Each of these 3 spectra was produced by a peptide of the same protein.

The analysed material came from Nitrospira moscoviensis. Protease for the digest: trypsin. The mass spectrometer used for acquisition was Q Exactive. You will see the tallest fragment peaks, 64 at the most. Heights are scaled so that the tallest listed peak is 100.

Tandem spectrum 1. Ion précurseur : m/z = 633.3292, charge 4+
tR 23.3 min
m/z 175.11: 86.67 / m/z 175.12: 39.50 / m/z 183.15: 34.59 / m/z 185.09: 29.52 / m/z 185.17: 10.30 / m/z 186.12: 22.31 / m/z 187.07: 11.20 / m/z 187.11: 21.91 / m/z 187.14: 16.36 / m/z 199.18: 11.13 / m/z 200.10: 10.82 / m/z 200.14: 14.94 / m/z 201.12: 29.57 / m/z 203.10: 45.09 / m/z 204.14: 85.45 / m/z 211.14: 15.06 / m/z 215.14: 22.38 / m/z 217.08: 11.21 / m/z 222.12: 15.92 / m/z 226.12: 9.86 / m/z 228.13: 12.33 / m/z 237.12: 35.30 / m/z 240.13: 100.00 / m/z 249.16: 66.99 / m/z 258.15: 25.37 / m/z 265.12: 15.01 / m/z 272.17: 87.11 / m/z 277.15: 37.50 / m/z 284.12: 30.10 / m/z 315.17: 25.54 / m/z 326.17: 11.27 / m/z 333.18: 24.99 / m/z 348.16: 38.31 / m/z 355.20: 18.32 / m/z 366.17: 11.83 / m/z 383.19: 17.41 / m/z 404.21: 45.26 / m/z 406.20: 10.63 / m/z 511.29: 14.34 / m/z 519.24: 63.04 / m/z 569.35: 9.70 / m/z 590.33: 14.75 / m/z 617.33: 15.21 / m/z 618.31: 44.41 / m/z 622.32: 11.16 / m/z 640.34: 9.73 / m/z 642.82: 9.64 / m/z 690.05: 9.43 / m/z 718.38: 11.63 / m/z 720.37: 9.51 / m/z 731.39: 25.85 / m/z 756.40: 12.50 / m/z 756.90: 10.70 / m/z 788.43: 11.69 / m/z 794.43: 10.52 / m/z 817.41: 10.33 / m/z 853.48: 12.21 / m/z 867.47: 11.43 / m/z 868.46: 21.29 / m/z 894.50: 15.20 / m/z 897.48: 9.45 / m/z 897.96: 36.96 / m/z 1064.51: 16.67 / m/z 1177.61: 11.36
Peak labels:
204.14: y2
333.18: y3
404.21: y4
519.24: y5
618.31: y6
731.39: y7
868.46: y8
642.82: y11++
756.40: y13++
897.96: y16++
203.10: b2
366.17: b3
186.12: y2-H2O
187.11: y2-NH3
315.17: y3-H2O
185.09: b2-H2O
348.16: b3-H2O
718.38: b6-H2O
175.11: a2
187.07: int AD
237.12: int TY-CO
240.13: int EK-H2O
249.16: int YL-CO
258.15: int EK
265.12: int TY
277.15: int YL
284.12: int PAD
355.20: int EKP
383.19: int PADV
406.20: int YLE
511.29: int PADVK
640.34: int PADVKE
Sequence: TTYLEKPADVKETWHLVN[Deamidated]AEGK (secure)

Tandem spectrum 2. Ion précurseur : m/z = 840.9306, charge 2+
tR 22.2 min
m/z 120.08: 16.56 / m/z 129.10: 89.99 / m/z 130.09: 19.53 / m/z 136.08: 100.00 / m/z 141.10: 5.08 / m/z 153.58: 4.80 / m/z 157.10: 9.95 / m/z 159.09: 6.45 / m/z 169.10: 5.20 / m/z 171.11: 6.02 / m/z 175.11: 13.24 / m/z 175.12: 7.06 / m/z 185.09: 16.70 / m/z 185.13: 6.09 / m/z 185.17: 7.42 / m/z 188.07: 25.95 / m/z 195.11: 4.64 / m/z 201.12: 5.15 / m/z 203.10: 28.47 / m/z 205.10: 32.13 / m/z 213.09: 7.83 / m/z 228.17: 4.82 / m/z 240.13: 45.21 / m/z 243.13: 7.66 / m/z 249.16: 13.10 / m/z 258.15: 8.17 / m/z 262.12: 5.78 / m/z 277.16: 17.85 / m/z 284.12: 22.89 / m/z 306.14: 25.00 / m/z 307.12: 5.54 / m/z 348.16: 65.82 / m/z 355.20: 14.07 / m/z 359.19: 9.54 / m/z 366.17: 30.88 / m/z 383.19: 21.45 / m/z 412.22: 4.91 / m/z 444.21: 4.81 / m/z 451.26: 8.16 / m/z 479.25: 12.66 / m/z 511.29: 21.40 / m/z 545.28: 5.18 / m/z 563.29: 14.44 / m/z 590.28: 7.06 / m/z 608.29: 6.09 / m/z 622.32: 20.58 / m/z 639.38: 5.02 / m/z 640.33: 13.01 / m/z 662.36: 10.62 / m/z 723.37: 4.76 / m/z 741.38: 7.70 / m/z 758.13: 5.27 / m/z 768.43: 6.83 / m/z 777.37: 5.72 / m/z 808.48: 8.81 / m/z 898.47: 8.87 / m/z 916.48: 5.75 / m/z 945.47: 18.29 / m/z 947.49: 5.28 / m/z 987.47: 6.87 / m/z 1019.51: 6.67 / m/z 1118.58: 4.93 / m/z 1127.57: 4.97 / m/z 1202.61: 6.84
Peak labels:
205.10: y1
306.14: y2
563.29: y4
662.36: y5
945.47: y8
1202.61: y10
203.10: b2
366.17: b3
479.25: b4
608.29: b5
1019.51: b9
1118.58: b10
545.28: y4-H2O
185.09: b2-H2O
348.16: b3-H2O
590.28: b5-H2O
175.11: a2
451.26: a4
141.10: int PA-CO
169.10: int PA
228.17: int VK
240.13: int EK-H2O
243.13: int LE
249.16: int YL-CO
258.15: int EK
277.16: int YL
284.12: int PAD
355.20: int EKP
359.19: int KET
383.19: int PADV
412.22: int KPAD
511.29: int PADVK
640.33: int PADVKE
136.08: Y immonium
159.09: W immonium
Sequence: TTYLEKPADVKETW (secure)

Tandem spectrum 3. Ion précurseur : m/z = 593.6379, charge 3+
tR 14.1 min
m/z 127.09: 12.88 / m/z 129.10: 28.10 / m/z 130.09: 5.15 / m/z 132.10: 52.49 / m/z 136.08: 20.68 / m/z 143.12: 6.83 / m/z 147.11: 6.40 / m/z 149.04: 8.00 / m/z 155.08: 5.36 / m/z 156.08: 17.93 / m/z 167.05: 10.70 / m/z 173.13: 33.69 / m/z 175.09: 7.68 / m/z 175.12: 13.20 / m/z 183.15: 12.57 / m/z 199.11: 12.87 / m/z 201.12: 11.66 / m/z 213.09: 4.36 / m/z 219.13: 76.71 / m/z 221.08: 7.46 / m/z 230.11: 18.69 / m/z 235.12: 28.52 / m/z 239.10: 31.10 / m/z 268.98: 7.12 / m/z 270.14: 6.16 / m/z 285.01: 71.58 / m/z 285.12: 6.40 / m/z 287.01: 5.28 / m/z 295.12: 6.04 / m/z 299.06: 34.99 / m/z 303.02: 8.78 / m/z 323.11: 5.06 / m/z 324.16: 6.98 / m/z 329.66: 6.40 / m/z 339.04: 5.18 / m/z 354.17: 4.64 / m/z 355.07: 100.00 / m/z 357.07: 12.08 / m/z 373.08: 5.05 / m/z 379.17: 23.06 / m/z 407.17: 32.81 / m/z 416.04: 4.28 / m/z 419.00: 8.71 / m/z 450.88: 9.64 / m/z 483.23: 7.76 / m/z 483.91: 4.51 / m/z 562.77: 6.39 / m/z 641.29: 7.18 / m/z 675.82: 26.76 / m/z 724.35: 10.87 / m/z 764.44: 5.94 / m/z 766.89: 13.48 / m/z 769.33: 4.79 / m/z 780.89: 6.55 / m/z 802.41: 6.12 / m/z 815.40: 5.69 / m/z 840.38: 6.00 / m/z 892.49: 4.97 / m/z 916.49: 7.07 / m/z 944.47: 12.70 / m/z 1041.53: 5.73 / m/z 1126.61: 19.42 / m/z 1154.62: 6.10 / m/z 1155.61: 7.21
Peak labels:
132.10: y1
219.13: y2
155.08: b2
407.17: b4
641.29: b6
769.33: b7
840.38: b8
562.77: b10++
675.82: b12++
724.35: b13++
780.89: b14++
201.12: y2-H2O
815.40: b15-H2O++
127.09: a2
379.17: a4
324.16: int PEP
Sequence: GPDHPHQAQRPEPISL (secure)

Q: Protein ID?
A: Large ribosomal subunit protein uL13 (rplM, A0A0K2GC42).

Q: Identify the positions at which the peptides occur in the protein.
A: TTYLEKPADVKETW (2-15), TTYLEKPADVKETWHLVNAEGK (2-23), GPDHPHQAQRPEPISL (127-142).

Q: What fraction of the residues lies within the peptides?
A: Coverage by residue: 38 of 142 (27%).